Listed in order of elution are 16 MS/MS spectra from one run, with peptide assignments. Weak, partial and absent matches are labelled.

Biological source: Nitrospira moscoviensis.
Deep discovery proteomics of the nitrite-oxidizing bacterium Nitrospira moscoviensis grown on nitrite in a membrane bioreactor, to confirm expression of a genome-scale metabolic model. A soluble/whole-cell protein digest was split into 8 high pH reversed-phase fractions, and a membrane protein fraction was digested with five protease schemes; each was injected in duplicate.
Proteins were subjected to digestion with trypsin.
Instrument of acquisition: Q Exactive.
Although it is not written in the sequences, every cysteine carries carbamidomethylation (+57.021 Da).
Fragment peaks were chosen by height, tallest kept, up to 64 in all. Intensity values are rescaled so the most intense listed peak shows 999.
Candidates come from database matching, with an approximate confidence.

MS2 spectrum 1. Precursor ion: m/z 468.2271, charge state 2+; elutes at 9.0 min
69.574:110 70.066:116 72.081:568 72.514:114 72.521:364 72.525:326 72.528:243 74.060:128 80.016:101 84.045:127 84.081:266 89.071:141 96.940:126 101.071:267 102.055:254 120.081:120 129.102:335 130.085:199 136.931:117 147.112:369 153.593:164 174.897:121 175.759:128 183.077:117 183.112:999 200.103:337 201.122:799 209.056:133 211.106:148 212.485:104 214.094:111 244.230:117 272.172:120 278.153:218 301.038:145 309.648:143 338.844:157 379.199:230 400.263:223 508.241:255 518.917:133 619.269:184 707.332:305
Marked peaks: 72.081 = immonium V; 74.060 = immonium T; 84.045 = immonium E-18; 84.081 = immonium K-17; 101.071 = immonium Q; 102.055 = a1; 129.102 = y1-18; 130.085 = y1-17; 147.112 = y1; 201.122 = a2; 211.106 = b2-18; 278.153 = y2; 309.648 = y5-18^2+; 379.199 = y3; 508.241 = y4; 619.269 = y5-17; 707.332 = y6
Proposed peptide: EVAQETMK
Reliability: 99%
Backbone bonds with an ion: 5 of 7

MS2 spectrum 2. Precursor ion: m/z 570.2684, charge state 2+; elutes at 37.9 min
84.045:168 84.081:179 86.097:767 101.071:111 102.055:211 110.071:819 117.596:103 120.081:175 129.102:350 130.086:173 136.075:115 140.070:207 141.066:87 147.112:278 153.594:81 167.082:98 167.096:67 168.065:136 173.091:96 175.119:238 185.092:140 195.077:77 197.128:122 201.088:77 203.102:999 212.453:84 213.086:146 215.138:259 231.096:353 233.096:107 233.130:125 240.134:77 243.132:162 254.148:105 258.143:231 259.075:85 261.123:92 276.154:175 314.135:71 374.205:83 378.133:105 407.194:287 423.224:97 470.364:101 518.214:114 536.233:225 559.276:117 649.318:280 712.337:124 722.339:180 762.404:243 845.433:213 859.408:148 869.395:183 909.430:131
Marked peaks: 84.045 = immonium E-18; 84.081 = immonium K-17; 86.097 = immonium L/I; 102.055 = immonium E; 129.102 = y1-18; 130.086 = y1-17; 147.112 = y1; 203.102 = a2; 213.086 = b2-18; 215.138 = int LE-28; 231.096 = b2; 233.130 = int M[Oxidation]I-28; 243.132 = int LE; 258.143 = y2-18; 261.123 = int M[Oxidation]I; 276.154 = y2; 314.135 = b3-64; 378.133 = b3; 407.194 = y3; 536.233 = y4; 649.318 = y5; 762.404 = y6; 909.430 = y7
Proposed peptide: TEM[Oxidation]ILEMEK
Reliability: 99%
Backbone bonds with an ion: 7 of 8

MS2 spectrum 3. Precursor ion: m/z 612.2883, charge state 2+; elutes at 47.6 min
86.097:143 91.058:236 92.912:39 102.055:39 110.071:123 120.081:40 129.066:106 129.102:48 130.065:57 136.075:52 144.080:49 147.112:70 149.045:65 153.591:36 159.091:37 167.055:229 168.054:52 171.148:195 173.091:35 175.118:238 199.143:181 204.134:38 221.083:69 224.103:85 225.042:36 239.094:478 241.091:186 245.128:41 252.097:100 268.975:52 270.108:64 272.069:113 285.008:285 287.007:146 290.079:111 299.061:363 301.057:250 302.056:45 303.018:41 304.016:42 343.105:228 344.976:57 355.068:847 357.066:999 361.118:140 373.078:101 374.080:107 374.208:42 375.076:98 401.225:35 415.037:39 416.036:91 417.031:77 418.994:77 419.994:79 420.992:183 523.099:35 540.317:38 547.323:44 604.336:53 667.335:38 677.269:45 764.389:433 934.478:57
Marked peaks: 86.097 = immonium L/I; 102.055 = a1; 136.075 = immonium Y; 175.118 = y1; 272.069 = b2-18; 290.079 = b2; 343.105 = b3-18; 361.118 = b3; 667.335 = y5; 764.389 = y6
Proposed peptide: ECAVPYLTDR
Reliability: 99%
Backbone bonds with an ion: 5 of 9

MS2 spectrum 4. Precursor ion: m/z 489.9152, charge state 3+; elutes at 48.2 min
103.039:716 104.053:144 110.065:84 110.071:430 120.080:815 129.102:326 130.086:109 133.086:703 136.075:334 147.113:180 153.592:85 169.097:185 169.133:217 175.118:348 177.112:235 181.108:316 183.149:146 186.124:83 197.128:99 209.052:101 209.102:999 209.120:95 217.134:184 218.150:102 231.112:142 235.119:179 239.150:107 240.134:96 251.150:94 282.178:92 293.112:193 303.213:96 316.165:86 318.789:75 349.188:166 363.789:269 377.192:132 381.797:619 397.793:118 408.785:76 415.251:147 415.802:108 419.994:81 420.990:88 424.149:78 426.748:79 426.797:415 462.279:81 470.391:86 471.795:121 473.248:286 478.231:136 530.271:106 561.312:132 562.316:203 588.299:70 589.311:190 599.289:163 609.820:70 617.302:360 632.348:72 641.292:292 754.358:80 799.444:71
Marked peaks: 104.053 = immonium M; 129.102 = y1-18; 130.086 = y1-17; 136.075 = immonium Y; 147.113 = y1; 218.150 = y2; 349.188 = y3; 478.231 = y4; 530.271 = b4; 589.311 = a5; 599.289 = b5-18; 617.302 = b5; 641.292 = y5
Proposed peptide: LREMSPLYEMAK
Reliability: 99%
Backbone bonds with an ion: 7 of 11

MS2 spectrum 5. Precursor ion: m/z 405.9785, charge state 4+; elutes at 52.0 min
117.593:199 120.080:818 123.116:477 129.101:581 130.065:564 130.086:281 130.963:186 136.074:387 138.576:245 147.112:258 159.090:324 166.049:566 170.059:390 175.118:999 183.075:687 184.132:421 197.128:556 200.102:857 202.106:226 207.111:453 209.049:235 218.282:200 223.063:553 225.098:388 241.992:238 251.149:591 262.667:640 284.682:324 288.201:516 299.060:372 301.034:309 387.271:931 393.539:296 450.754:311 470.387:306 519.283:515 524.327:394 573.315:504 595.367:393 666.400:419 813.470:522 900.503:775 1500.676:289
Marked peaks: 120.080 = immonium F; 175.118 = y1; 183.075 = b2-17; 200.102 = b2; 225.098 = int HS; 251.149 = int LH; 262.667 = y4^2+; 288.201 = y2; 387.271 = y3; 450.754 = y8^2+; 519.283 = y9^2+; 524.327 = y4; 595.367 = y5; 666.400 = y6; 813.470 = y7; 900.503 = y8
Proposed peptide: AQIGTLHSFAAHVLR
Reliability: 99%
Backbone bonds with an ion: 10 of 14

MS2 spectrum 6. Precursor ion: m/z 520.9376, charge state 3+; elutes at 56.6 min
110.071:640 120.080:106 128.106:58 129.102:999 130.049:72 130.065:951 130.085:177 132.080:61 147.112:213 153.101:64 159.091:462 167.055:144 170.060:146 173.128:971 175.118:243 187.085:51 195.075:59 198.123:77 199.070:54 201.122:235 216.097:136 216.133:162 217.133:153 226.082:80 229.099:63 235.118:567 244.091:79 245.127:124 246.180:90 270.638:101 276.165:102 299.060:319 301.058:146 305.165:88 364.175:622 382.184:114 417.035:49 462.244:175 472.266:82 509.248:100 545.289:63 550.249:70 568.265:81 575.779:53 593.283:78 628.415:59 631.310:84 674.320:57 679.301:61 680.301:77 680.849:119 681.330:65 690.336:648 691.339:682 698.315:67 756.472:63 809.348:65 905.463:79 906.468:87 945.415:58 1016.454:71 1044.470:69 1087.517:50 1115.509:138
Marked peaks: 129.102 = y1-18; 130.085 = y1-17; 147.112 = y1; 173.128 = a2; 201.122 = b2; 246.180 = y2; 545.289 = y10^2+; 631.310 = y12^2+; 680.849 = y13^2+
Proposed peptide: SIVGDDRADIMAAVK
Reliability: 90%
Backbone bonds with an ion: 5 of 14
Probable co-eluting peptide: HPFWEETNESKPMWTR, 4+, precursor 519.49. Ions: 175.118 = y1; 235.118 = b2; 276.165 = y2; 382.184 = b3; 462.244 = y3; 568.265 = b4; 593.283 = y4; 690.336 = y5; 905.463 = y7

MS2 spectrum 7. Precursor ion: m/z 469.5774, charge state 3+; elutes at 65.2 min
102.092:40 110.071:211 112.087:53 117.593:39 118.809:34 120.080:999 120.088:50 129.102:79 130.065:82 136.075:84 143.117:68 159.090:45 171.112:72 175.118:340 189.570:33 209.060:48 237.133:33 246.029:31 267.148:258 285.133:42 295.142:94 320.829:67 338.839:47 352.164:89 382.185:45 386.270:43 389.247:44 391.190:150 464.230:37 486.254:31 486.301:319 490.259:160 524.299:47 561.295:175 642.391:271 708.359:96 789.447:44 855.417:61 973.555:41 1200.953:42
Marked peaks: 110.071 = immonium H; 112.087 = immonium R-17; 120.080 = immonium F; 143.117 = int AV-28; 171.112 = int AV; 175.118 = y1; 237.133 = int HV; 267.148 = int FF-28; 285.133 = int FH; 295.142 = int FF; 382.185 = int PFH; 391.190 = y3; 490.259 = y4; 561.295 = y5; 708.359 = y6
Proposed peptide: APFHVFFAVSER
Reliability: 90%
Backbone bonds with an ion: 5 of 11

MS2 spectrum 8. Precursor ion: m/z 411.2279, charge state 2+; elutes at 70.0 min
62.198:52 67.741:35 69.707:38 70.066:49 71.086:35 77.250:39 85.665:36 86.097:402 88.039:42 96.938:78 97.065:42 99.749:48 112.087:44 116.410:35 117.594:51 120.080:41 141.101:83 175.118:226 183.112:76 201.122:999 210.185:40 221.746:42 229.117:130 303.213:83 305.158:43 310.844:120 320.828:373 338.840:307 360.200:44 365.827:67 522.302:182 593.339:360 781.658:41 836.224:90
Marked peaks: 86.097 = immonium L/I; 88.039 = a1; 112.087 = immonium R-17; 120.080 = immonium F; 175.118 = y1; 201.122 = a2; 229.117 = b2; 305.158 = y2-17; 522.302 = y4; 593.339 = y5
Proposed peptide: DLASLFR
Reliability: 75%

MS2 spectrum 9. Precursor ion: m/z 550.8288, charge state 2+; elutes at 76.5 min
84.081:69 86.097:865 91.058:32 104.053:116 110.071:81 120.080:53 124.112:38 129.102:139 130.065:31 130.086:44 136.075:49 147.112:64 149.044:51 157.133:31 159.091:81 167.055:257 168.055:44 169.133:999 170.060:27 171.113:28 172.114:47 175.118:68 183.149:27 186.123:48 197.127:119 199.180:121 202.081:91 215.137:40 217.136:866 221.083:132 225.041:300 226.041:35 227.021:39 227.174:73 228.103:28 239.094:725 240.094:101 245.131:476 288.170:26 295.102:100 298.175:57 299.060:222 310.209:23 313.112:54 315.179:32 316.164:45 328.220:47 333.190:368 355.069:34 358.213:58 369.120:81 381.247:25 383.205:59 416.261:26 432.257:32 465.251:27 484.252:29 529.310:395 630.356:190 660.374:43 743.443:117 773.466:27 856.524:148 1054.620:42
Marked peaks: 84.081 = immonium K-17; 86.097 = immonium L/I; 104.053 = immonium M; 129.102 = y1-18; 130.086 = y1-17; 147.112 = y1; 159.091 = immonium W; 169.133 = int PV-28; 197.127 = int PV; 199.180 = int LI-28; 215.137 = int IT; 217.136 = a2; 227.174 = int LI; 245.131 = b2; 298.175 = int TPV; 310.209 = int LIT-18; 315.179 = y2-18; 316.164 = y2-17; 328.220 = int LIT; 333.190 = y2; 358.213 = b3; 383.205 = int PVW; 432.257 = y3; 484.252 = int TPVW; 529.310 = y4; 630.356 = y5; 743.443 = y6; 856.524 = y7
Proposed peptide: LMLITPVWK
Reliability: 99%
Backbone bonds with an ion: 7 of 8

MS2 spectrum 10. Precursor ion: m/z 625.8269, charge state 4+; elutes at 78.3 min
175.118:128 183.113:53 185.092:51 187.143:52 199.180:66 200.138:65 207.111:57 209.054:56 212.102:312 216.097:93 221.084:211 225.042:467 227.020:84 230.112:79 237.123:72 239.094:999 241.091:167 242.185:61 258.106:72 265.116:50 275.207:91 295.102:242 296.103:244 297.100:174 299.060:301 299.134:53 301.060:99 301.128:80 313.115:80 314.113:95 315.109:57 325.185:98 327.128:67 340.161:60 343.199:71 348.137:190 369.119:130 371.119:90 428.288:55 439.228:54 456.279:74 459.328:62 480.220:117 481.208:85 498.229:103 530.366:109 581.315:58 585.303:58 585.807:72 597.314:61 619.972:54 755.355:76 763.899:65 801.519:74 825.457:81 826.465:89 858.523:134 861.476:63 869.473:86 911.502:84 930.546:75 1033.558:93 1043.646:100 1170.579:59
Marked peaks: 216.097 = b2; 275.207 = y2; 327.128 = b4-17; 459.328 = y4; 498.229 = b6-18; 530.366 = y5; 801.519 = y8; 825.457 = y15^2+; 911.502 = y17^2+; 930.546 = y9; 1043.646 = y10
Proposed peptide: QSGAATYTADEYAKLEGTLAALKK
Reliability: 90%
Backbone bonds with an ion: 9 of 23

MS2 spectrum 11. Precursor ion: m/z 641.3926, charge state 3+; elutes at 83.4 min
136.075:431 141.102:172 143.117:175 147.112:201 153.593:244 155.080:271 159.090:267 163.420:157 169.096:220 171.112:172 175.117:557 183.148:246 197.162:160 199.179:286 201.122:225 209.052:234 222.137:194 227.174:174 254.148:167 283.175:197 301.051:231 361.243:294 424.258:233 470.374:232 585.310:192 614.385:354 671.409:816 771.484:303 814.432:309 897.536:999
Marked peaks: 147.112 = y1; 254.148 = int VGP; 361.243 = y3; 614.385 = y6; 671.409 = y7; 897.536 = b9
Proposed peptide: KLLALTAADIAAVGPGVLTK
Reliability: 90%
Backbone bonds with an ion: 5 of 19

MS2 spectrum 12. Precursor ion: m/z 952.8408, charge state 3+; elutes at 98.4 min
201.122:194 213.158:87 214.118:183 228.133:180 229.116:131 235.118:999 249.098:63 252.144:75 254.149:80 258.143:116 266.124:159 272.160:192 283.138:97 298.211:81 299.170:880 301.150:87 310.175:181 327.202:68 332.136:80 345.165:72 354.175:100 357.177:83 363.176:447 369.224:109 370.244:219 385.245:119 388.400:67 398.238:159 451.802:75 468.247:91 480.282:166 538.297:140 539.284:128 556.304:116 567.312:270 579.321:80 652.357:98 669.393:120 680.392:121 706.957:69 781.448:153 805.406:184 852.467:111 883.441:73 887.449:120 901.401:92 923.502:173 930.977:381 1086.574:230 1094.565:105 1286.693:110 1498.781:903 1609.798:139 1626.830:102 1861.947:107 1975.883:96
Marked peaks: 201.122 = int TV; 213.158 = int LV; 214.118 = int NV; 228.133 = int LN; 235.118 = int PH; 254.149 = int SAI-18; 258.143 = int VSA; 266.124 = int HQ; 272.160 = int SAI; 283.138 = int NVS-18; 298.211 = int AIL; 299.170 = b3; 301.150 = int NVS; 310.175 = y2; 327.202 = int LNV; 363.176 = int PHQ; 370.244 = a4; 385.245 = int SAIL; 398.238 = b4; 468.247 = b5-17; 480.282 = y4; 538.297 = b6-18; 539.284 = b6-17; 556.304 = b6; 567.312 = y5; 652.357 = b7-17; 669.393 = b7; 680.392 = y6; 781.448 = y7; 805.406 = y15-17^2+; 852.467 = y8; 923.502 = y9; 930.977 = y17^2+; 1086.574 = y10; 1094.565 = y20^2+; 1286.693 = y12; 1498.781 = y14; 1609.798 = y15-17; 1626.830 = y15
Proposed peptide: ALNVSAILVDPHQPDTVYAATLSGLYK
Reliability: 99%
Backbone bonds with an ion: 16 of 26

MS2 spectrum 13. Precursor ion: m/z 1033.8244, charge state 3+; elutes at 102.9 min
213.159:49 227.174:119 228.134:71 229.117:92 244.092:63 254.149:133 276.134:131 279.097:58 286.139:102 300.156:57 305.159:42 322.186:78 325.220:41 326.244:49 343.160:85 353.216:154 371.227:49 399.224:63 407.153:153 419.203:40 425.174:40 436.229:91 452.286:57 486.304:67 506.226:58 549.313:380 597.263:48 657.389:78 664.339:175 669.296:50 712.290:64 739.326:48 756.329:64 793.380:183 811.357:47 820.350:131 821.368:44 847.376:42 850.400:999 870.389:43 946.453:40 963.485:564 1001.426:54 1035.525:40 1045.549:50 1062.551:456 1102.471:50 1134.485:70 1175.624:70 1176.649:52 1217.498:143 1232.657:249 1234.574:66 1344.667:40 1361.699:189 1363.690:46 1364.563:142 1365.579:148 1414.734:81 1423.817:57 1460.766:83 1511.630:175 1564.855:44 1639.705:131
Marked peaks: 213.159 = int IV; 228.134 = int QV; 229.117 = int VE; 244.092 = int DQ; 276.134 = int FQ; 279.097 = b2; 286.139 = int VDA; 300.156 = int EGI; 305.159 = y2-17; 322.186 = y2; 326.244 = int IVL; 343.160 = int DQV; 399.224 = int VEGI; 407.153 = b3; 419.203 = y3-17; 425.174 = int DATH; 436.229 = y3; 506.226 = b4; 549.313 = y4; 664.339 = y5; 756.329 = b13^2+; 793.380 = y6; 820.350 = b14^2+; 850.400 = y7; 946.453 = y8-17; 963.485 = y8; 1001.426 = b9; 1062.551 = y9; 1102.471 = b10; 1217.498 = b11; 1232.657 = y11; 1344.667 = y12-17; 1361.699 = y12; 1364.563 = b12; 1460.766 = y13; 1511.630 = b13; 1639.705 = b14
Proposed peptide: YDQVDATHATDFFQVEGIVLGEDINFR
Reliability: 99%
Backbone bonds with an ion: 19 of 26

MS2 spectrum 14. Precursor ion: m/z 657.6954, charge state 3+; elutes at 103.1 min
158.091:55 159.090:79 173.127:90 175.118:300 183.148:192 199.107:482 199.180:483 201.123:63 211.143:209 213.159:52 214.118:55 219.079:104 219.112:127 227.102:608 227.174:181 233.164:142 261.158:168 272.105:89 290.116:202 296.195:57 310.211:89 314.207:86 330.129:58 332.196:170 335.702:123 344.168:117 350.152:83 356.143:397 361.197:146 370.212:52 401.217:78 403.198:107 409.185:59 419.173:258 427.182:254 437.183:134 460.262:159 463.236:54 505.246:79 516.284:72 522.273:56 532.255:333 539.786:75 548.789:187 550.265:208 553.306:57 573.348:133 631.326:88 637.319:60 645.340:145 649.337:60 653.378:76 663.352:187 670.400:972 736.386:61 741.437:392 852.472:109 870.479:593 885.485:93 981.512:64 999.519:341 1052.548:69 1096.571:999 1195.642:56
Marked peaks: 158.091 = y1-17; 159.090 = immonium W; 173.127 = int IS-28; 175.118 = y1; 183.148 = int PL-28; 199.107 = int PE-28; 199.180 = a2; 201.123 = int IS; 211.143 = int PL; 213.159 = int LV; 219.079 = int SM; 219.112 = int AF; 227.102 = int PE; 227.174 = b2; 233.164 = int FL-28; 261.158 = int FL; 272.105 = int SMA-18; 290.116 = int SMA; 296.195 = b3-18; 310.211 = int LVP; 314.207 = b3; 330.129 = int EEA; 332.196 = int AFL; 335.702 = y5^2+; 344.168 = y2-17; 350.152 = int MAF; 356.143 = int PEE; 361.197 = y2; 403.198 = int ISMA; 427.182 = int PEEA; 437.183 = int SMAF; 460.262 = y3; 463.236 = int MAFL; 516.284 = b5; 539.786 = y9-18^2+; 548.789 = y9^2+; 573.348 = y4; 637.319 = int PEEAPL; 645.340 = b6-18; 653.378 = y5-17; 663.352 = b6; 670.400 = y5; 741.437 = y6; 852.472 = y7-18; 870.479 = y7; 981.512 = y8-18; 999.519 = y8; 1096.571 = y9; 1195.642 = y10
Proposed peptide: LISMAFLVPEEAPLVWR
Reliability: 99%
Backbone bonds with an ion: 14 of 16

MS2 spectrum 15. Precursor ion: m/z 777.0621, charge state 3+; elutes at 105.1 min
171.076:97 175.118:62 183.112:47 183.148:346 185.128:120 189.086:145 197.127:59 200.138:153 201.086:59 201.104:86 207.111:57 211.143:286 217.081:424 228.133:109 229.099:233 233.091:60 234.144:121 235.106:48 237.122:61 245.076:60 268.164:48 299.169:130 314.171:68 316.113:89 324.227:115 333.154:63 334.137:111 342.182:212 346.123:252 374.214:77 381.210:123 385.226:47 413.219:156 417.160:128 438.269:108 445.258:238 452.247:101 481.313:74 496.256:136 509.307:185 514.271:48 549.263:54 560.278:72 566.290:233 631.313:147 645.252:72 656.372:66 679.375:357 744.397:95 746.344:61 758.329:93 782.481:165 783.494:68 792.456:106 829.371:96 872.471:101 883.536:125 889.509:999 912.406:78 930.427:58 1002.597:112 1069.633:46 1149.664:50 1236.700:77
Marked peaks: 183.148 = int LP-28; 185.128 = int LA; 189.086 = a2; 200.138 = int IN-28; 201.086 = int EA; 201.104 = int PM-28; 207.111 = int SF-28; 211.143 = int LP; 217.081 = b2; 228.133 = int IN; 229.099 = int PM; 234.144 = y2; 235.106 = int SF; 245.076 = int DE; 299.169 = int INA; 316.113 = int DEA; 324.227 = int LPI; 333.154 = int NAF; 342.182 = int PML; 346.123 = b3; 381.210 = y3; 413.219 = int APML; 417.160 = b4; 438.269 = int PIIN; 445.258 = y8^2+; 452.247 = y4; 509.307 = int PIINA; 549.263 = y5-17; 566.290 = y5; 645.252 = b6; 656.372 = int PIINAF; 679.375 = y6; 758.329 = b7; 792.456 = y7; 829.371 = b8; 889.509 = y8; 912.406 = b9-18; 930.427 = b9; 1002.597 = y9; 1149.664 = y10; 1236.700 = y11
Proposed peptide: TDEAPMLATYSFLPIINAFSK
Reliability: 99%
Backbone bonds with an ion: 17 of 20

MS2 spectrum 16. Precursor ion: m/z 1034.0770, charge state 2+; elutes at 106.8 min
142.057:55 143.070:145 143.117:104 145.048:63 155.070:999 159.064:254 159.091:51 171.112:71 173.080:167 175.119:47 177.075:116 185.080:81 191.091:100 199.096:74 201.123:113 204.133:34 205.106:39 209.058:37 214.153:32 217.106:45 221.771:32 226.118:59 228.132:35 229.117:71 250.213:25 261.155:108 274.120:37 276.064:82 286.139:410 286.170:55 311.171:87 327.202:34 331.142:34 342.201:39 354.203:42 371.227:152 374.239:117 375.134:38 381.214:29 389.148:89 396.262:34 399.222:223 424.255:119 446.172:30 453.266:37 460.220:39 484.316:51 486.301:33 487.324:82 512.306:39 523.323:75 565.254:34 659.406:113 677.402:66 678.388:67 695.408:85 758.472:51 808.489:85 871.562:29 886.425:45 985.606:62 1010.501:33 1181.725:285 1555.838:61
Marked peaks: 143.117 = a2; 171.112 = b2; 204.133 = y2; 228.132 = int LGG; 261.155 = y3; 286.139 = b3; 311.171 = int PVN; 327.202 = int VNL; 342.201 = int LDI; 371.227 = a4; 374.239 = y4; 375.134 = int CDV; 381.214 = b4-18; 389.148 = int LCD; 399.222 = b4; 424.255 = int PVNL; 487.324 = y5; 512.306 = b5; 523.323 = int PVNLV; 659.406 = y7; 758.472 = y8; 871.562 = y9; 886.425 = b8; 985.606 = y10; 1181.725 = y12; 1555.838 = y15
Proposed peptide: GLDILCDVPVNLVTAILGGK
Reliability: 99%
Backbone bonds with an ion: 13 of 19